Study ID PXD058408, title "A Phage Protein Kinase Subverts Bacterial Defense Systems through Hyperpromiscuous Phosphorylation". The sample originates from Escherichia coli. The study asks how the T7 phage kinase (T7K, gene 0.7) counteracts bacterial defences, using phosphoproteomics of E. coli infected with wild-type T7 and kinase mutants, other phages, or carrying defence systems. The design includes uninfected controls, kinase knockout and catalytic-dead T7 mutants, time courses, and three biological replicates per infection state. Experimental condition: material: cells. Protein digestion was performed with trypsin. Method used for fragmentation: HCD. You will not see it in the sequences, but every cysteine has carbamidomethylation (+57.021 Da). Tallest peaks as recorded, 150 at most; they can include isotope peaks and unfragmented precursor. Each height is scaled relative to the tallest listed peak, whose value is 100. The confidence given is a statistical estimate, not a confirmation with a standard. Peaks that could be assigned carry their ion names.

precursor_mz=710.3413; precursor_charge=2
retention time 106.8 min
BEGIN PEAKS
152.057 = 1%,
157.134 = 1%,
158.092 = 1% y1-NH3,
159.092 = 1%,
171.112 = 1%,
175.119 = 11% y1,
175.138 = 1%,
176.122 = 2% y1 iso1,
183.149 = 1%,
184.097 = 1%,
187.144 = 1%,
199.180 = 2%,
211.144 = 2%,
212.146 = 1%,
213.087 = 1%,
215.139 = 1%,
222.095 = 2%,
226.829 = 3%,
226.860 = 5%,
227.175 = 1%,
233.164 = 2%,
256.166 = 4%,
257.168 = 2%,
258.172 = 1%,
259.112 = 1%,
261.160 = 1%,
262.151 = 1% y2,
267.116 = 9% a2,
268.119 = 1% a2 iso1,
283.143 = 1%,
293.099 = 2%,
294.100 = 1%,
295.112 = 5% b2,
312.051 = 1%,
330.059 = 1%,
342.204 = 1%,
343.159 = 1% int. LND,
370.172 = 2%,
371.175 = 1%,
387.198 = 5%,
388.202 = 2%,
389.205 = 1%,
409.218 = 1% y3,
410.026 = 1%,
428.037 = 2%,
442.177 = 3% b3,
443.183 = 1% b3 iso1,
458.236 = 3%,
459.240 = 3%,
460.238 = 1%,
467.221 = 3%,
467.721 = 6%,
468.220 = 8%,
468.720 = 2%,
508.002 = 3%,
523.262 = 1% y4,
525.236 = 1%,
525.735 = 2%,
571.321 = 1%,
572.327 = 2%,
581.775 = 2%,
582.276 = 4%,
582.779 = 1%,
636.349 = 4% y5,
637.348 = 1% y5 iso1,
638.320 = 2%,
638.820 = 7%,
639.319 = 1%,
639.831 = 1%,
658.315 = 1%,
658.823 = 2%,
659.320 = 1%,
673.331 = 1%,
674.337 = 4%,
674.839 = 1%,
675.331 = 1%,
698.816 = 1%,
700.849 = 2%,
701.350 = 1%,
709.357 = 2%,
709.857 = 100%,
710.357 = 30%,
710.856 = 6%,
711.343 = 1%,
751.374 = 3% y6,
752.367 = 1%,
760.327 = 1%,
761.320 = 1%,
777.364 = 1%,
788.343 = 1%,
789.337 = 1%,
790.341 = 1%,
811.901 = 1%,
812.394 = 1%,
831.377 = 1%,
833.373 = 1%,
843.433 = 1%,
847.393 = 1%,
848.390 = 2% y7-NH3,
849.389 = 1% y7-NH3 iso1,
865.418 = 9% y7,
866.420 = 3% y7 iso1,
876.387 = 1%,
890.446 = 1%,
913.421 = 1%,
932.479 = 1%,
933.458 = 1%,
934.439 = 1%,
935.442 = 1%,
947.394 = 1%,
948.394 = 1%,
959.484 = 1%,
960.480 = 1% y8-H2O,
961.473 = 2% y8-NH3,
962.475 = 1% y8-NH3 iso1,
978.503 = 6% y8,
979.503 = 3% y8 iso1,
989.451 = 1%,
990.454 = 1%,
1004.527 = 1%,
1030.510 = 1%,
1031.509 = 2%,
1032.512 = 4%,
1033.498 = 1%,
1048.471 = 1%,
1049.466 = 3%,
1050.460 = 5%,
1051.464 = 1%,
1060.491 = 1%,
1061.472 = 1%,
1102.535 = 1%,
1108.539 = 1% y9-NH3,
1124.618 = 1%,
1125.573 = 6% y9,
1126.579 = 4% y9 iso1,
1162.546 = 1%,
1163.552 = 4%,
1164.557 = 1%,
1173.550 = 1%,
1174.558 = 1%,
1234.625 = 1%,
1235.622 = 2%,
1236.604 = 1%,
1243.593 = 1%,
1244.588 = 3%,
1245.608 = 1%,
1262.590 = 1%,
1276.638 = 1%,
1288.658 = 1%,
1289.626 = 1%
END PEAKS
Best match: MYFLNDLNFSR (confident)
Modifications: none
Elemental formula: C65H94N16O18S
Calculated mass: 1418.6653 Da
Precursor mass error: +2.0 ppm
Explained intensity: 20%
Bonds covered: 9 of 10
Neutral mass: 1418.668 Da
Order not shown by the fragments: M1-Y2